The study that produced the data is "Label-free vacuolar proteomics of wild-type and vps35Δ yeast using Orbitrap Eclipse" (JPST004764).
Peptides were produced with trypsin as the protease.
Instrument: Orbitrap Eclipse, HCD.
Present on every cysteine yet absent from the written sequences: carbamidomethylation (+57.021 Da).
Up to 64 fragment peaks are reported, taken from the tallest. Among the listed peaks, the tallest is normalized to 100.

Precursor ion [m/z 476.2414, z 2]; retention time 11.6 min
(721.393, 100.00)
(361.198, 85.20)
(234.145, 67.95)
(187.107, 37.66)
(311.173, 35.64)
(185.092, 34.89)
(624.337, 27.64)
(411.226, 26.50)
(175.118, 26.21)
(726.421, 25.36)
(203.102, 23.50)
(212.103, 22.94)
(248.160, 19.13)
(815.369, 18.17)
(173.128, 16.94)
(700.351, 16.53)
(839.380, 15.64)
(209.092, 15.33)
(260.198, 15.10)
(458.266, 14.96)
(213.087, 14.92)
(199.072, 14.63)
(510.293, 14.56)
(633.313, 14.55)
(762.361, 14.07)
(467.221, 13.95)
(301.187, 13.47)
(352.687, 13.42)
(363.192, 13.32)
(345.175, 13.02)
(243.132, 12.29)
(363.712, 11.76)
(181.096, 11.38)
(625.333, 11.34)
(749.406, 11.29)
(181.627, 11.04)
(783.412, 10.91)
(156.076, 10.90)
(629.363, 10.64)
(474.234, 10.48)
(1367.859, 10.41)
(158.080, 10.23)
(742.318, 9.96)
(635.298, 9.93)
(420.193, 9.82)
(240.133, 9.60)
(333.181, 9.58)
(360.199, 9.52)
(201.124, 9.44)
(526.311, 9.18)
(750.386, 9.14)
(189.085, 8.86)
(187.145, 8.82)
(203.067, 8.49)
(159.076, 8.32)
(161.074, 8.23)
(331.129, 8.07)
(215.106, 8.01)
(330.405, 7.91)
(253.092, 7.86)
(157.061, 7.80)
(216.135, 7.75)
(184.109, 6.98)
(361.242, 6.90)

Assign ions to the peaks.
721.393 -> y6 | 361.198 -> y6++ | 311.173 -> int. PNV | 624.337 -> y5 | 411.226 -> y3 | 203.102 -> a2 | 248.160 -> y2 | 213.087 -> b2-H2O | 510.293 -> y4 | 352.687 -> y6-NH3++ | 474.234 -> int. PNVY

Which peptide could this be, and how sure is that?
ETPNVYTK
Match probability: 0.98
Alternatives: none in contention